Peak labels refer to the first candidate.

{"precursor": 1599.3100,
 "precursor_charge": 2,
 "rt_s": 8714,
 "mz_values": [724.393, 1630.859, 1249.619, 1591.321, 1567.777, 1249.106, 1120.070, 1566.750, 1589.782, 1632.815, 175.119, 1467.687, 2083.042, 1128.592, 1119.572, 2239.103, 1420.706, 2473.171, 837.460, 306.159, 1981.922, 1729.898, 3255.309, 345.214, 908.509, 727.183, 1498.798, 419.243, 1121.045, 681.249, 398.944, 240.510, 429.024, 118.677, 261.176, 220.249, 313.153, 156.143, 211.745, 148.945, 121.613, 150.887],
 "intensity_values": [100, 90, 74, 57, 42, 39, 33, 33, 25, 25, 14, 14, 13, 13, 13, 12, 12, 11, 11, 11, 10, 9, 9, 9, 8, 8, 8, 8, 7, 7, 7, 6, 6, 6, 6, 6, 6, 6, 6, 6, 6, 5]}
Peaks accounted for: 724.393 [y6], 1630.859 [y14], 1249.106 [y23^2+], 1120.070 [y20^2+ isotope], 1566.750 [b16], 1589.782 [precursor-18^2+], 175.119 [y1], 1467.687 [b15], 1128.592 [y10], 1119.572 [y20^2+], 1420.706 [y12], 2473.171 [b24], 837.460 [y7], 306.159 [y2], 1729.898 [y15], 908.509 [y8], 419.243 [y3]
Potential peptides:
1. TTGIVLDSGDGVTHNVPIYEGYALPHAIMR isolated at M+1, probability 75%
2. TTGIVLDSGDGVTHN[Deamidated]VPIYEGYALPHAIMR, probability 15%
Observed mass: 3196.605 Da (M+1 peak)

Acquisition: Sample organism: Homo sapiens. Recorded for this sample: material: prostate tissue, FFPE radical prostatectomy; method: Super-SILAC spike-in standard, Q Exactive; extract: whole cell protein extract, FASP digest, SAX fractionation. Enzyme used for proteolysis: trypsin. Tandem mass spectra were obtained by HCD.